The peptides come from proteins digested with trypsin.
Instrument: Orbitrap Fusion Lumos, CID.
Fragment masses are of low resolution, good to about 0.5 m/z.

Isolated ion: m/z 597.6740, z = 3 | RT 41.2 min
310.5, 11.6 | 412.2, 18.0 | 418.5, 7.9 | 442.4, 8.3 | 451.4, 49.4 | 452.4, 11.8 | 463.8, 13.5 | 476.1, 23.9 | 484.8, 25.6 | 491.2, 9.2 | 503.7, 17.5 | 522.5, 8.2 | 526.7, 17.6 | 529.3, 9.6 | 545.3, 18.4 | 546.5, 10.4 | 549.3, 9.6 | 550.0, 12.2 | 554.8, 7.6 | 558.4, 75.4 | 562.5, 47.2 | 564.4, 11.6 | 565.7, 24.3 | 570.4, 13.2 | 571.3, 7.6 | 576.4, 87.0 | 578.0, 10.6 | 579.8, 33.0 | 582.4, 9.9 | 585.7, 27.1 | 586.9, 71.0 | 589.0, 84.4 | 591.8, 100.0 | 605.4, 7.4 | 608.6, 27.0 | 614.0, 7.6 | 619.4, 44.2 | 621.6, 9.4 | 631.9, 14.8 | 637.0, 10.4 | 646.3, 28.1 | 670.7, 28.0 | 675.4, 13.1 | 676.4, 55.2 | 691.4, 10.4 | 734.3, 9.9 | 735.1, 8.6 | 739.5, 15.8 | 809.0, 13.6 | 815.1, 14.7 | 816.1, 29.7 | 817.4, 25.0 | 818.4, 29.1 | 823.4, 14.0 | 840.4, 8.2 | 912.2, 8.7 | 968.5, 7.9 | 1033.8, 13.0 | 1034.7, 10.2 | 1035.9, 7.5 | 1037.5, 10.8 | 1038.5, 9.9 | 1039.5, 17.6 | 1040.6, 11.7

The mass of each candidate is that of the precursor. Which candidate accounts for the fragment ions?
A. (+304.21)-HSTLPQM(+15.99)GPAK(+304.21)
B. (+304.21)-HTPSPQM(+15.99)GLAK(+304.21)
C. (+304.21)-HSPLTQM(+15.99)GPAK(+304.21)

Select C ((+304.21)-HSPLTQM(+15.99)GPAK(+304.21)). Matched b and y ions by option: 18 for A, 8 for B and 20 for C.

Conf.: almost certain, 99%
Explained peaks:
- 591.8: p-H2O 3+
- 558.4: b7 2+
- 586.9: b8 2+
- 676.4: y4
- 451.4: y1
- 619.4: y3
- 484.8: b6 2+
- 526.7: y7 2+
- 739.5: b4
- 631.9: y9 2+
- 823.4: y5
- 675.4: y10 2+
- 452.4: y1 isotope
- 529.3: b2
- 442.4: b1
- 522.5: y2
- 840.4: b5
- 968.5: b6